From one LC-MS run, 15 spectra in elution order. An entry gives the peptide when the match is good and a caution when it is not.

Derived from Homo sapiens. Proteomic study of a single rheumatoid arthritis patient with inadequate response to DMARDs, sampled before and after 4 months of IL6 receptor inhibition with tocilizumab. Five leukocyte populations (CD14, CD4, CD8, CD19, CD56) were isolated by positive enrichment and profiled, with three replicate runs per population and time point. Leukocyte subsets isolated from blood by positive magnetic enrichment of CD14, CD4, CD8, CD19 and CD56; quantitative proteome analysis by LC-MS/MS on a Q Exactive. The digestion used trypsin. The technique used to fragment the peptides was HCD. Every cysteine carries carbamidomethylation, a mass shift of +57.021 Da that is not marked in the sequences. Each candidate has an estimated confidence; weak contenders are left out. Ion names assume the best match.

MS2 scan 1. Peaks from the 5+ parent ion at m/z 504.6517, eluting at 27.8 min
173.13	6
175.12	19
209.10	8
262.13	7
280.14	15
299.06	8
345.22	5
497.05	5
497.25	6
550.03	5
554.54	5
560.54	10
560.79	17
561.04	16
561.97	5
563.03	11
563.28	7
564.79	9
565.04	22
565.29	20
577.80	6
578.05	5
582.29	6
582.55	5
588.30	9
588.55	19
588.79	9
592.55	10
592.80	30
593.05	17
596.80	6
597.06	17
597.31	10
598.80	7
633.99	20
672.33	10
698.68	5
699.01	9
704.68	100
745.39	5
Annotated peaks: 175.12 -> y1 +R, 345.22 -> y3 +GL, 745.39 -> y7, 561.97 -> y14³⁺, 633.99 -> y16³⁺ +SE, 672.33 -> y17³⁺ +D, 704.68 -> y18³⁺ +P, 280.14 -> internal-AAH
Plausible peptides:
  GAAAHPDSEEQQQRLREAAEGLR, probability 90%
Modified residues: none | Chemical formula: C102H167N37O38 | Calculated mass: 2518.2273 Da | Bond coverage: 7 of 22 | Neutral mass: 2518.222 Da | Order taken from the database: G1-H5, S8-E9, E10-R16, E17-E20, G21-L22

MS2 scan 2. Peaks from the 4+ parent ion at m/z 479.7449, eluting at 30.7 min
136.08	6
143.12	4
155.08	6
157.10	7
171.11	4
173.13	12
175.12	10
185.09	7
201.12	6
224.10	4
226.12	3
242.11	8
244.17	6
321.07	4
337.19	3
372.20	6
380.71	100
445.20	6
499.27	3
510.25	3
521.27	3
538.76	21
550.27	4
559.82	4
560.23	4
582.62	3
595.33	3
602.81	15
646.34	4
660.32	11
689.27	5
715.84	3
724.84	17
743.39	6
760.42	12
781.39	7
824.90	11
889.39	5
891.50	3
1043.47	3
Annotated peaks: 175.12 -> y1 +R, 760.42 -> y6, 380.71 -> y6²⁺, 510.25 -> y9²⁺ +SGD, 538.76 -> y10²⁺ +G, 602.81 -> y11²⁺ +K, 660.32 -> y12²⁺ +D, 724.84 -> y13²⁺ +E, 781.39 -> y14²⁺ +I, 824.90 -> y15²⁺ +S, 550.27 -> y15³⁺, 582.62 -> y16³⁺ +P, 171.11 -> b2 +LG, 521.27 -> b11²⁺, 499.27 -> y4-NH3, 646.34 -> y5-NH3, 743.39 -> y6-NH3, 372.20 -> y6-NH3²⁺, 715.84 -> y13-H2O²⁺, 337.19 -> b4-H2O, 143.12 -> a2, 155.08 -> internal-GP, 157.10 -> internal-PS-CO, 173.13 -> internal-SI-CO, 185.09 -> internal-PS, 201.12 -> internal-SI, 224.10 -> internal-GPS-H2O, 242.11 -> internal-GPS
Plausible peptides:
  LGPSIEDKGSGDPFGRQR, probability 99%
Modified residues: none | Chemical formula: C81H130N26O28 | Calculated mass: 1914.9548 Da | Bond coverage: 11 of 17 | Neutral mass: 1914.950 Da | Order taken from the database: L1-G2, S10-G11, P13-Q17

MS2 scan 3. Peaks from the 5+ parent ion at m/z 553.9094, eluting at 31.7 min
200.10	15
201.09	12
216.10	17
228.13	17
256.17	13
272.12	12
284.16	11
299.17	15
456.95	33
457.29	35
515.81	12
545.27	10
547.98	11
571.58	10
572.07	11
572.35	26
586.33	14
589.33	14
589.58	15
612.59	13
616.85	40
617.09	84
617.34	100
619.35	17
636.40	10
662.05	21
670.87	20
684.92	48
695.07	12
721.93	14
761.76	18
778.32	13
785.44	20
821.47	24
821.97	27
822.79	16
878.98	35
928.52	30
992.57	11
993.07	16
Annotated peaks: 515.81 -> y8²⁺, 572.35 -> y9²⁺ +L, 636.40 -> y10²⁺ +K, 684.92 -> y11²⁺ +P, 456.95 -> y11³⁺, 821.47 -> y14²⁺ +GSE, 547.98 -> y14³⁺, 878.98 -> y15²⁺ +D, 586.33 -> y15³⁺, 928.52 -> y16²⁺ +V, 619.35 -> y16³⁺, 992.57 -> y17²⁺ +K, 662.05 -> y17³⁺, 695.07 -> y18³⁺ +V, 761.76 -> y20³⁺ +AE, 785.44 -> y21³⁺ +A, 284.16 -> b3 +(+42.01)-AAV, 256.17 -> a3, 200.10 -> internal-QA, 201.09 -> internal-AE, 228.13 -> internal-VQ, 272.12 -> internal-AAE, 299.17 -> internal-AVQ, 457.29 -> y11³⁺ 13C, 821.97 -> y14²⁺ 13C, 993.07 -> y17²⁺ 13C
Plausible peptides:
  (+42.01)-AAVQAAEVKVDGSEPKLSKNELKRR, probability 99%
Modified residues: acetylation on the N-terminus | Chemical formula: C118H205N37O39 | Calculated mass: 2764.5195 Da | Bond coverage: 12 of 24 | Neutral mass: 2764.511 Da | Order taken from the database: A1-V3, A6-E7, G12-E14, S18-R25

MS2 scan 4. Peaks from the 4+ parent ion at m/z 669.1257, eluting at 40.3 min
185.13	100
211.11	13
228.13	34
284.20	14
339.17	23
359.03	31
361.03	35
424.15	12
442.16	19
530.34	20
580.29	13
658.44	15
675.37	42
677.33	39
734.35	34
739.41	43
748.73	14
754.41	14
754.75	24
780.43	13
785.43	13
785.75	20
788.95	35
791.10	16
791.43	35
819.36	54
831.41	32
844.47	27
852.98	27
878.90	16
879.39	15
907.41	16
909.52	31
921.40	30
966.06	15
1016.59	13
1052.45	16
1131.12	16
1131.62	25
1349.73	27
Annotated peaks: 530.34 -> y4, 658.44 -> y5 +K, 1349.73 -> y13, 675.37 -> y13²⁺, 739.41 -> y14²⁺ +K, 788.95 -> y15²⁺ +V, 852.98 -> y16²⁺ +Q, 909.52 -> y17²⁺ +L, 966.06 -> y18²⁺ +L, 1016.59 -> y19²⁺ +T, 1131.12 -> y21²⁺ +ND, 754.41 -> y21³⁺, 185.13 -> b2 +AL, 284.20 -> b3 +V, 780.43 -> y15-NH3²⁺, 844.47 -> y16-NH3²⁺, 228.13 -> internal-VQ, 754.75 -> y21³⁺ 13C, 1131.62 -> y21²⁺ 13C
Plausible peptides:
  ALVQNDTLLQVKGTGANGSFKLNRK with an M+1 precursor, probability 90%
Modified residues: none | Chemical formula: C116H198N36O36 | Calculated mass: 2671.4769 Da | Bond coverage: 12 of 24 | Neutral mass: 2672.474 Da (M+1 peak) | Order taken from the database: A1-L2, N5-D6, G13-F20, L22-K25

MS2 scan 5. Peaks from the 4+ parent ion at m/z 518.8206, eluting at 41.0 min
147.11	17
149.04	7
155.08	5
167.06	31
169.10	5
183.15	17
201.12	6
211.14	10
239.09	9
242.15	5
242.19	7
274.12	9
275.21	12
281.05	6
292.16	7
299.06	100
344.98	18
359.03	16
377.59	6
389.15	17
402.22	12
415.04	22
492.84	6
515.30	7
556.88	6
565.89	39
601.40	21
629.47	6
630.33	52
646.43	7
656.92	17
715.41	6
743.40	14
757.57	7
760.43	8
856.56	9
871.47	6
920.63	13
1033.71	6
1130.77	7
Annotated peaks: 147.11 -> y1 +K, 275.21 -> y2 +K, 629.47 -> y5 +KII, 757.57 -> y6 +K, 920.63 -> y7 +Y, 1033.71 -> y8 +L, 1130.77 -> y9 +P, 565.89 -> y9²⁺, 377.59 -> y9³⁺, 601.40 -> y10²⁺ +A, 242.19 -> b2 +KI, 402.22 -> b3 +C, 515.30 -> b4 +L, 630.33 -> b5 +D, 871.47 -> b7 +LQ, 656.92 -> y11-NH3²⁺, 169.10 -> internal-AP, 183.15 -> internal-PL-CO, 211.14 -> internal-PL, 242.15 -> internal-LQ, 274.12 -> internal-IC, 292.16 -> internal-YK, 389.15 -> internal-CLD
Plausible peptides:
  KICLDLQAPLYKKIIKK, probability 99%
Modified residues: only the fixed ones | Chemical formula: C97H170N24O23S | Calculated mass: 2071.2591 Da | Bond coverage: 12 of 16 | Neutral mass: 2071.253 Da | Order taken from the database: K1-I2, L6-Q7, K13-I15

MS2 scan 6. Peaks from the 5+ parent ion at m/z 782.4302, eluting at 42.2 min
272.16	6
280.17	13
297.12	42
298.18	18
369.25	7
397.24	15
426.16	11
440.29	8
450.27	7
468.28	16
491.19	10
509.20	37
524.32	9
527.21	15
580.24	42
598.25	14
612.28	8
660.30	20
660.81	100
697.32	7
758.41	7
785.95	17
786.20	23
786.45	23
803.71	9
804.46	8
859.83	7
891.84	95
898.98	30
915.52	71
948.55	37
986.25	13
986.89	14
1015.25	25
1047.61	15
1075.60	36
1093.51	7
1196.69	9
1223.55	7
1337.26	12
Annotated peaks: 898.98 -> y17²⁺, 1075.60 -> y20²⁺ +PKK, 1196.69 -> y22²⁺ +NK, 1337.26 -> y25²⁺ +PAL, 891.84 -> y25³⁺, 915.52 -> y26³⁺ +A, 948.55 -> y27³⁺ +V, 986.25 -> y28³⁺ +L, 1015.25 -> y29³⁺ +S, 1047.61 -> y30³⁺ +P, 297.12 -> b3 +(-17.03)-QGQ, 426.16 -> b4 +E, 527.21 -> b5 +T, 598.25 -> b6 +A, 697.32 -> b7 +V, 509.20 -> b5-H2O, 580.24 -> b6-H2O, 272.16 -> internal-TAV, 280.17 -> internal-PSL-H2O, 298.18 -> internal-PSL, 397.24 -> internal-PSLV, 440.29 -> internal-KPLT, 468.28 -> internal-PSLVA, 524.32 -> internal-PALNK
Plausible peptides:
  (-17.03)-QGQETAVAPSLVAPALNKPKKPLTSSSAAPQRPISTQR, probability 90%
Modified residues: cyclisation to pyroglutamate on the N-terminus | Chemical formula: C170H287N51O54 | Calculated mass: 3907.1279 Da | Bond coverage: 14 of 37 | Neutral mass: 3907.115 Da | Order taken from the database: Q1-Q3, P14-L16, N17-K18, P19-K21, P22-R38

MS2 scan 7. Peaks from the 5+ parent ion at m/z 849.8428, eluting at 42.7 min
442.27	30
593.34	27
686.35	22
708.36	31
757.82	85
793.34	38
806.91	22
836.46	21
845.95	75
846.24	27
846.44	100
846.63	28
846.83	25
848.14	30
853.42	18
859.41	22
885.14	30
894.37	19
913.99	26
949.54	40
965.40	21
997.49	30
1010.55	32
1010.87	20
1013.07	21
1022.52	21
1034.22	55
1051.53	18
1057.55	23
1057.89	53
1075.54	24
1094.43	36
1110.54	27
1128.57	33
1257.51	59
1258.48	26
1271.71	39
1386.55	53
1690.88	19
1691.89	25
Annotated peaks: 593.34 -> y5, 708.36 -> y6 +D, 836.46 -> y7 +K, 1128.57 -> y9 +YE, 1013.07 -> y17²⁺, 1271.71 -> y21²⁺, 848.14 -> y21³⁺, 1057.55 -> y27³⁺, 859.41 -> b7, 1110.54 -> b19²⁺, 846.24 -> precursor-NH3⁵⁺, 846.44 -> precursor-NH3⁵⁺ 13C
Plausible peptides:
  KLGEMWNNTAADDKQPYEKKAAKLKEKYEKDIAAYR with an M+1 precursor, probability 60%
Neutral mass: 4244.178 Da (M+1 peak)

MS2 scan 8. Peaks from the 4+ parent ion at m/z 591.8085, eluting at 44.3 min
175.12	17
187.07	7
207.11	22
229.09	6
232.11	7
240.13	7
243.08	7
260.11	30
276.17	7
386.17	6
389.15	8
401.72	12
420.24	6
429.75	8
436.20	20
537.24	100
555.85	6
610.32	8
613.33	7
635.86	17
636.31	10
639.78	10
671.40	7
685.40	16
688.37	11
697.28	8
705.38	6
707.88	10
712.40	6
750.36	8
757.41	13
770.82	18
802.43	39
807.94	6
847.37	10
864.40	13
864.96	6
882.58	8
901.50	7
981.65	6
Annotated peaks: 175.12 -> y1 +R, 276.17 -> y2 +T, 436.20 -> y3 +C, 537.24 -> y4 +T, 636.31 -> y5 +V, 750.36 -> y6 +N, 864.40 -> y7 +N, 882.58 -> b8, 981.65 -> b9 +V, 555.85 -> b10²⁺ +E, 635.86 -> b11²⁺ +C, 685.40 -> b12²⁺ +V, 807.94 -> b14²⁺ +MN, 864.96 -> b15²⁺ +N, 847.37 -> y7-NH3, 229.09 -> internal-NN, 232.11 -> internal-CV-CO, 260.11 -> internal-CV, 389.15 -> internal-VEC
Plausible peptides:
  KLKDGKLVVECVMNNVTCTR, probability 99%
Modified residues: only the fixed ones | Chemical formula: C98H174N30O31S3 | Calculated mass: 2363.2123 Da | Bond coverage: 12 of 19 | Neutral mass: 2363.205 Da | Order taken from the database: K1-V8

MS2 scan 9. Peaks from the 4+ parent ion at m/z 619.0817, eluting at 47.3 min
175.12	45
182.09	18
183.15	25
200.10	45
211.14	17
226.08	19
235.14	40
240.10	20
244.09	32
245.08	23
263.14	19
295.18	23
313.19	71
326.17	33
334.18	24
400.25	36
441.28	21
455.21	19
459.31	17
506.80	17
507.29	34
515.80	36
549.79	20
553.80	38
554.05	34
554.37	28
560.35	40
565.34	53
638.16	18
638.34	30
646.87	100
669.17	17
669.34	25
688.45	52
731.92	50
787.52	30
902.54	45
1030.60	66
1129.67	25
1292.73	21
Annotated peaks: 175.12 -> y1 +R, 459.31 -> y4 +GKV, 560.35 -> y5 +T, 688.45 -> y6 +K, 787.52 -> y7 +V, 902.54 -> y8 +D, 1030.60 -> y9 +Q, 515.80 -> y9²⁺, 1129.67 -> y10 +V, 565.34 -> y10²⁺, 1292.73 -> y11 +Y, 646.87 -> y11²⁺, 731.92 -> y13²⁺ +GI, 200.10 -> b2 +QA, 313.19 -> b3 +I, 506.80 -> y9-H2O²⁺, 507.29 -> y9-NH3²⁺, 182.09 -> b2-H2O, 295.18 -> b3-H2O, 183.15 -> internal-IP-CO, 211.14 -> internal-IP, 226.08 -> internal-EN-H2O, 235.14 -> internal-YV-CO, 244.09 -> internal-EN, 245.08 -> internal-DE, 263.14 -> internal-YV, 326.17 -> internal-PLD, 334.18 -> internal-GIY, 455.21 -> internal-PLDE
Plausible peptides:
  QAIPLDENEGIYVQDVKTGKVR with an M+1 precursor, probability 85%
Modified residues: none | Chemical formula: C108H178N30O36 | Calculated mass: 2471.3020 Da | Bond coverage: 12 of 21 | Neutral mass: 2472.298 Da (M+1 peak) | Order taken from the database: Q1-A2, P4-E9, G10-I11, G19-V21

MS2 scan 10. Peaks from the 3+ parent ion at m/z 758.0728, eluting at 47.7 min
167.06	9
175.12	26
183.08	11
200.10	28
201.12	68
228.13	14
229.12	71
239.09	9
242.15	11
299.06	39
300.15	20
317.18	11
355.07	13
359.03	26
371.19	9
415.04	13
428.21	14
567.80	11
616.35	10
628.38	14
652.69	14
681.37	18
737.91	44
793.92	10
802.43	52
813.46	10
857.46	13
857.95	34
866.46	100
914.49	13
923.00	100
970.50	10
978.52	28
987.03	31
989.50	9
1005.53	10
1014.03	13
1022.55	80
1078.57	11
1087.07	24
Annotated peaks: 175.12 -> y1 +R, 616.35 -> y5, 567.80 -> y9²⁺, 681.37 -> y11²⁺ +QV, 737.91 -> y12²⁺ +L, 802.43 -> y13²⁺ +E, 866.46 -> y14²⁺ +Q, 923.00 -> y15²⁺ +L, 987.03 -> y16²⁺ +Q, 1022.55 -> y17²⁺ +A, 1087.07 -> y18²⁺ +E, 229.12 -> b2 +VE, 300.15 -> b3 +A, 428.21 -> b4 +Q, 793.92 -> y13-NH3²⁺, 857.95 -> y14-NH3²⁺, 914.49 -> y15-NH3²⁺, 978.52 -> y16-NH3²⁺, 1014.03 -> y17-NH3²⁺, 201.12 -> a2, 200.10 -> internal-AQ, 228.13 -> internal-QV, 242.15 -> internal-QL, 371.19 -> internal-LQE
Plausible peptides:
  VEAQLQELQVKFNEGERVR, probability 99%
Modified residues: none | Chemical formula: C98H162N30O32 | Calculated mass: 2271.1971 Da | Bond coverage: 11 of 18 | Neutral mass: 2271.197 Da | Order taken from the database: Q9-V10, K11-E14, G15-V18

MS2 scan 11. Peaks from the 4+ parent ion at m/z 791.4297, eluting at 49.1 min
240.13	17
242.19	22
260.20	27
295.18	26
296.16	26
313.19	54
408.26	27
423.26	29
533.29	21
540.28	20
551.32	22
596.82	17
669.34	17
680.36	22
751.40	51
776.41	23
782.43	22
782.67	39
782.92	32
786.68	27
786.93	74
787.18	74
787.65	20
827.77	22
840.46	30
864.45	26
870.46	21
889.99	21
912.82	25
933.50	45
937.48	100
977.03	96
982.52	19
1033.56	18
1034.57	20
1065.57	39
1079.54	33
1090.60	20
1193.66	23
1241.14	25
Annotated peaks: 260.20 -> y2 +LK, 423.26 -> y3 +Y, 551.32 -> y4 +Q, 680.36 -> y5 +E, 751.40 -> y6 +A, 937.48 -> y7 +W, 1065.57 -> y8 +K, 533.29 -> y8²⁺, 1193.66 -> y9 +K, 776.41 -> y12²⁺ +ETQ, 840.46 -> y13²⁺ +K, 889.99 -> y14²⁺ +V, 933.50 -> y15²⁺ +S, 977.03 -> y16²⁺ +S, 1033.56 -> y17²⁺ +L, 1090.60 -> y18²⁺ +N, 912.82 -> y23³⁺, 313.19 -> b3 +QAL, 982.52 -> b9, 870.46 -> b16²⁺, 242.19 -> y2-H2O, 295.18 -> b3-H2O, 296.16 -> b3-NH3, 408.26 -> b4-H2O, 1079.54 -> b10-NH3, 540.28 -> b10-NH3²⁺, 596.82 -> b11-NH3²⁺, 786.68 -> precursor-H2O⁴⁺, 786.93 -> precursor-NH3⁴⁺, 787.18 -> precursor-NH3⁴⁺ 13C
Plausible peptides:
  QALLKQGQDNLSSVKETQKKWAEQYLK with an M+1 precursor, probability 90%
Modified residues: none | Chemical formula: C140H229N39O44 | Calculated mass: 3160.6881 Da | Bond coverage: 18 of 26 | Neutral mass: 3161.690 Da (M+1 peak) | Order taken from the database: Q1-L3, K5-D9, T17-Q18, L26-K27

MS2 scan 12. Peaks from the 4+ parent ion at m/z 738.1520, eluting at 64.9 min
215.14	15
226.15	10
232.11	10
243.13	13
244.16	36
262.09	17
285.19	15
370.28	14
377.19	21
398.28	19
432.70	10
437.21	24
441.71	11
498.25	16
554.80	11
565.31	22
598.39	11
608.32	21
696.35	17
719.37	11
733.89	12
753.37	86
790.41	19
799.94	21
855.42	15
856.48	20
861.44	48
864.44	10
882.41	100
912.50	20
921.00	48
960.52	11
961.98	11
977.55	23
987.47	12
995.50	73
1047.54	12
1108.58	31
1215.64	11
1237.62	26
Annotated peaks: 437.21 -> y3 +FDR, 565.31 -> y4 +K, 696.35 -> y5 +M, 753.37 -> y6 +G, 377.19 -> y6²⁺, 882.41 -> y7 +E, 441.71 -> y7²⁺, 995.50 -> y8 +I, 498.25 -> y8²⁺, 1108.58 -> y9 +I, 554.80 -> y9²⁺, 1237.62 -> y10 +E, 961.98 -> y16²⁺, 285.19 -> b3 +KGV, 398.28 -> b4 +I, 598.39 -> b6 +TV, 799.94 -> b15²⁺, 856.48 -> b16²⁺ +L, 921.00 -> b17²⁺ +E, 977.55 -> b18²⁺ +I, 432.70 -> y7-H2O²⁺, 912.50 -> b17-NH3²⁺, 370.28 -> a4, 215.14 -> internal-IT, 243.13 -> internal-EL
Plausible peptides:
  KGVITVKDGKTLNDELEIIEGMKFDR with an M+1 precursor, probability 90%
Modified residues: none | Chemical formula: C129H218N34O42S | Calculated mass: 2947.5689 Da | Bond coverage: 13 of 25 | Neutral mass: 2948.579 Da (M+1 peak) | Order taken from the database: K1-V3, T5-V6, K7-K10, T11-E15, F24-R26

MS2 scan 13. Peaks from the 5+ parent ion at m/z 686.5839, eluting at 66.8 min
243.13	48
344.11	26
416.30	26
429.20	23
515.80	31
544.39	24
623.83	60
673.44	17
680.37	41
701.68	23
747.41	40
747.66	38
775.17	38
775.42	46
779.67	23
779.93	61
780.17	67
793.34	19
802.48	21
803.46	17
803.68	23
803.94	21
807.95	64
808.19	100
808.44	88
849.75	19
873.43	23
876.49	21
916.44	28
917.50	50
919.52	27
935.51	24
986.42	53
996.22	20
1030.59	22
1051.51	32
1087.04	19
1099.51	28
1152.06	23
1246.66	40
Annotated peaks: 416.30 -> y3 +KIR, 544.39 -> y4 +K, 673.44 -> y5 +E, 802.48 -> y6 +E, 917.50 -> y7 +D, 1030.59 -> y8 +L, 515.80 -> y8²⁺, 1246.66 -> y10 +SE, 623.83 -> y10²⁺, 680.37 -> y11²⁺ +L, 996.22 -> y24³⁺
Plausible peptides:
  SIIETMKDQQKREIKQLLSELDEEKKIR, probability 90%
Modified residues: none | Chemical formula: C147H258N42O49S | Calculated mass: 3427.8709 Da | Bond coverage: 9 of 27 | Neutral mass: 3427.883 Da | Order taken from the database: S1-E4, T5-L17, S19-E20, K26-R28

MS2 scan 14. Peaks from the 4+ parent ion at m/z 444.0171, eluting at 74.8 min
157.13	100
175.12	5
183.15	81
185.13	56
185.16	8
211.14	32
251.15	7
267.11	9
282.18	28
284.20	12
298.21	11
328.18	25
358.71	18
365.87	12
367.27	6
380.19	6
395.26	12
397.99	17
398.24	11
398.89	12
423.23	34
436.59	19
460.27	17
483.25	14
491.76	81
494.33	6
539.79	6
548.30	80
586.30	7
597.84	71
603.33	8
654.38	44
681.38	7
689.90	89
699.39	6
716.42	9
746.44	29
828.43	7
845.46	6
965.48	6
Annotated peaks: 175.12 -> y1 +R, 603.33 -> y6, 716.42 -> y7 +L, 358.71 -> y7²⁺, 845.46 -> y8 +E, 423.23 -> y8²⁺, 491.76 -> y9²⁺ +H, 328.18 -> y9³⁺, 548.30 -> y10²⁺ +L, 365.87 -> y10³⁺, 597.84 -> y11²⁺ +V, 398.89 -> y11³⁺, 654.38 -> y12²⁺ +L, 436.59 -> y12³⁺, 689.90 -> y13²⁺ +A, 460.27 -> y13³⁺, 746.44 -> y14²⁺ +L, 397.99 -> y15⁴⁺ +P, 185.13 -> b2 +AL, 282.18 -> b3 +P, 395.26 -> b4 +L, 586.30 -> y6-NH3, 699.39 -> y7-NH3, 828.43 -> y8-NH3, 965.48 -> y9-NH3, 483.25 -> y9-NH3²⁺, 539.79 -> y10-NH3²⁺, 681.38 -> y13-NH3²⁺, 157.13 -> a2, 367.27 -> a4, 183.15 -> internal-LP-CO, 211.14 -> internal-LP, 251.15 -> internal-LH, 267.11 -> internal-HE, 284.20 -> internal-ALV, 298.21 -> internal-LAL, 380.19 -> internal-LHE, 494.33 -> internal-PLALV, 398.24 -> y15⁴⁺ 13C
Plausible peptides:
  ALPLALVLHELGAGRSR, probability 99%
Modified residues: none | Chemical formula: C79H137N25O21 | Calculated mass: 1772.0421 Da | Bond coverage: 11 of 16 | Neutral mass: 1772.039 Da | Order taken from the database: A1-L2, G12-S16

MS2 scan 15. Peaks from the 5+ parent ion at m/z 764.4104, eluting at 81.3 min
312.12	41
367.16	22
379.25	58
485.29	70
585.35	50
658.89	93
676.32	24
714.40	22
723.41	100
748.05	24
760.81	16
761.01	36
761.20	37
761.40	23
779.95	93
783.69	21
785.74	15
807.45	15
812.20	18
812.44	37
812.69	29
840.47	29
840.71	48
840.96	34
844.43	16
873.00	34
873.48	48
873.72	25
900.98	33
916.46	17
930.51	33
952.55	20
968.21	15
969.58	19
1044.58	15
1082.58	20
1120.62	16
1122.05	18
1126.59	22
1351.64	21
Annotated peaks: 379.25 -> y6²⁺, 969.58 -> y8 +PD, 485.29 -> y8²⁺, 585.35 -> y10²⁺ +SI, 658.89 -> y11²⁺ +F, 723.41 -> y12²⁺ +E, 779.95 -> y13²⁺ +I, 873.00 -> y15²⁺ +SV, 930.51 -> y16²⁺ +D, 968.21 -> y24³⁺, 1082.58 -> y27³⁺ +DDL, 952.55 -> y8-NH3, 714.40 -> y12-H2O²⁺, 312.12 -> b3-NH3, 1122.05 -> b19-NH3²⁺, 760.81 -> precursor-H2O⁵⁺, 761.01 -> precursor-NH3⁵⁺, 761.20 -> precursor-NH3⁵⁺ 13C, 761.40 -> precursor-NH3⁵⁺ 13C2
Plausible peptides:
  QAEMLDDLMEKRKEKLDSVIEFSIPDSLLIRR, probability 90%
Modified residues: none | Chemical formula: C166H281N45O53S2 | Calculated mass: 3817.0118 Da | Bond coverage: 10 of 31 | Neutral mass: 3817.016 Da | Order taken from the database: Q1-L5, D6-L8, M9-L16, S18-V19, S23-I24, P25-D26, S27-R32